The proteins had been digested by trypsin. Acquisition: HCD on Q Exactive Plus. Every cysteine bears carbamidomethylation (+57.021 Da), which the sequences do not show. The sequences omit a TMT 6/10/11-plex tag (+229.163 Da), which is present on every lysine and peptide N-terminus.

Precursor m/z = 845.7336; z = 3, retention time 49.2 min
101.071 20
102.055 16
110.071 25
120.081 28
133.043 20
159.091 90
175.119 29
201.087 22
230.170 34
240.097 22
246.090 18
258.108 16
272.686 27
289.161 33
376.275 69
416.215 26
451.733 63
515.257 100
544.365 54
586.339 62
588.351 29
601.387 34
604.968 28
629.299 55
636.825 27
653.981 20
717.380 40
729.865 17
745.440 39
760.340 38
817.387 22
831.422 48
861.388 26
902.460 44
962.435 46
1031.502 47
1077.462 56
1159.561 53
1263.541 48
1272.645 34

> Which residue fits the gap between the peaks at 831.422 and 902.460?
The residue matching the gap of 71.038 is alanine (A), residue mass 71.037.

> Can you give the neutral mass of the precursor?
2534.179 Da, i.e. (m/z − 1.00728) × 3.

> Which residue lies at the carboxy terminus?
The residue is arginine (R).

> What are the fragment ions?
y1 +R 175.119; y2 +N 289.161; y4 +PE 515.257; y5 +N 629.299; y6 +M 760.340; y7 +T 861.388; y8 +T 962.435; y9 +D 1077.462; y10 +W 1263.541; b4 586.339; b5 +M 717.380; b6 +N 831.422; b7 +A 902.460; b8 +E 1031.502; b9 +Q 1159.561; b10 +L 1272.645; internal-AE 201.087; internal-EQ-18 240.097; internal-MN 246.090; internal-EQ 258.108; imm. Q 101.071; imm. E 102.055; imm. W 159.091; tag ion 230.170

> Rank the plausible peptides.
GLGEMNAEQLWDTTMNPENR (confidence 0.99)

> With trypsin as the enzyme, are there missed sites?
No missed sites.